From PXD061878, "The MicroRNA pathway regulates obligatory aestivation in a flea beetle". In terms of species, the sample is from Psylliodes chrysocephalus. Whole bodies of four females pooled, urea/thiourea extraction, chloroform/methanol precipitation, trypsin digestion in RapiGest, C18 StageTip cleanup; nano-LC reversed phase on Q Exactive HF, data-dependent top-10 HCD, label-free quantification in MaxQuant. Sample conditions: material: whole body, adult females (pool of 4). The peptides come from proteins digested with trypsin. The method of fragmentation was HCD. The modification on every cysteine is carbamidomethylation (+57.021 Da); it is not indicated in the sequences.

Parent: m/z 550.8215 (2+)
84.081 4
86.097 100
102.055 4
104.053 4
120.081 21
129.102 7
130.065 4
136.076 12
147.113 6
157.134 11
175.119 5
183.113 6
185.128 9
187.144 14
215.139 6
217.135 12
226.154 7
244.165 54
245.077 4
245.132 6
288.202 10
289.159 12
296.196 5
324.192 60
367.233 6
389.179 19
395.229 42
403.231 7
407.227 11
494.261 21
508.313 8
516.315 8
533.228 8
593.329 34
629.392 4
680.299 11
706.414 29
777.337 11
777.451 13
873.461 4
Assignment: (-17.03)-QVLALVSYPK
Match confidence: secure
Chemical formula: C53H85N11O14
Precursor error: +0.6 ppm
Matched intensity: 72%
Backbone bonds with an ion: 7 of 9
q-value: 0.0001
Measured neutral mass: 1099.628 Da
Ions assigned: 86.10 imm L/I, 324.19 b3, 244.17 y2, 395.23 b4, 593.33 y5, 706.41 y6, 494.26 y4, 777.45 y7, 136.08 imm Y, 407.23 y3, 157.13 internal-LA-CO, 185.13 internal-LA, 508.31 b5, 226.15 y2-H2O, 129.10 y1-H2O, 183.11 a2, 147.11 y1, 367.23 a4, 296.20 a3, 84.08 imm K-NH3